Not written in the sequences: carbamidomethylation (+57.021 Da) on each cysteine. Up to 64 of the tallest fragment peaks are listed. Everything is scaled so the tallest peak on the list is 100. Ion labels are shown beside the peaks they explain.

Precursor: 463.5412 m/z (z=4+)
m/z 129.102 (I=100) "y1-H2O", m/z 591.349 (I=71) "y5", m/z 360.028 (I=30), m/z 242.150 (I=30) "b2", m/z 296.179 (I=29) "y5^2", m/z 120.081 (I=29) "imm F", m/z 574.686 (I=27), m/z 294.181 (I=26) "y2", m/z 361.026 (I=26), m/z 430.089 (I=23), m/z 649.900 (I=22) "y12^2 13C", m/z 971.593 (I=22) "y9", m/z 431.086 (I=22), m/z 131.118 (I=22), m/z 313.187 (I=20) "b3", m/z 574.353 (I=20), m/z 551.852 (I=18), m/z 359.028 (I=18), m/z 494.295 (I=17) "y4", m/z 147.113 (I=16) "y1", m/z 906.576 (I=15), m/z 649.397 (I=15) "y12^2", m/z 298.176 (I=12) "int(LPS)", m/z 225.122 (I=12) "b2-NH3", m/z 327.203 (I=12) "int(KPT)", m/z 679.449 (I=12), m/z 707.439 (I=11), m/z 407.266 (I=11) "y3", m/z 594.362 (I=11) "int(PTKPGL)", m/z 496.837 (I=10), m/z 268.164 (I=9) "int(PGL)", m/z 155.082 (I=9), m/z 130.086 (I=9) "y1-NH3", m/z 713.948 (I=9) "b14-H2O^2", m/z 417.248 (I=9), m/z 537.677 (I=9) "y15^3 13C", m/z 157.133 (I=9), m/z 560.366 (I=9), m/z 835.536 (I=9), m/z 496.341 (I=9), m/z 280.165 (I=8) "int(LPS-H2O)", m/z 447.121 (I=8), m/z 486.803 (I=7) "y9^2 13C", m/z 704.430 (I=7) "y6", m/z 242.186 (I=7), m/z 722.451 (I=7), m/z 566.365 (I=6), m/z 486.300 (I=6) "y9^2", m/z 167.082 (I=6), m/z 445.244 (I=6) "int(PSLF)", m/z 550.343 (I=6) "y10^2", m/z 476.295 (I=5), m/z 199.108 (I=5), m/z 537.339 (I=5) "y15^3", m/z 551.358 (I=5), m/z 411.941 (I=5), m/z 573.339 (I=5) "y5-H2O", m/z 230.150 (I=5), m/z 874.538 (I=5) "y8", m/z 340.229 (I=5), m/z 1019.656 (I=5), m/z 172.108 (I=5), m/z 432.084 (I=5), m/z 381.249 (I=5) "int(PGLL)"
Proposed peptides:
* LQALKPTKPGLLPSLFK | near certain, 99%
Modifications: none
Formula: C89H151N21O21
Explained intensity: 59%
Backbone bonds with an ion: 12 of 16
Source protein: Protein Z-dependent protease inhibitor (SERPINA10, Q9UK55)
Position in protein: 130-146
Organism: Homo sapiens
Observed mass: 1850.136 Da
Stretches of unproven order: L1-Q2, L4-K5, P6-T7, G10-L11

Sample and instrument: The sample material stems from Homo sapiens. Dissociation method: HCD.